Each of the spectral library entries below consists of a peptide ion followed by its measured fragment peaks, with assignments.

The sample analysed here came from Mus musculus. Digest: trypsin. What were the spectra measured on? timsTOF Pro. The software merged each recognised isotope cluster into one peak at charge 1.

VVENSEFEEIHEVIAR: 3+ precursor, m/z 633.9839
[
1701.809 | 100 (y14)
1458.717 | 42 (y12)
587.348 | 29 (y5)
966.532 | 25 (y8)
1800.862 | 22 (y15)
359.235 | 20 (y3)
724.401 | 19 (y6)
1900.924 | 17
1686.805 | 17
621.825 | 16 (y10++)
833.911 | 14
350.128 | 13
1206.629 | 12
1683.769 | 10 (y14-H2O)
786.889 | 10 (y13++)
613.264 | 10
613.950 | 10
437.693 | 10
856.897 | 10
866.886 | 10
1242.652 | 10 (y10)
635.728 | 9
788.375 | 9
362.705 | 8 (y6++)
796.822 | 8
962.991 | 8
766.345 | 8
185.052 | 8
1244.659 | 8
557.577 | 8
557.974 | 8
597.662 | 8
979.386 | 8
692.843 | 7
837.496 | 7 (y7)
718.272 | 7
616.306 | 7
666.281 | 7
212.152 | 7
458.302 | 7 (y4)
]
Probability correct: 99%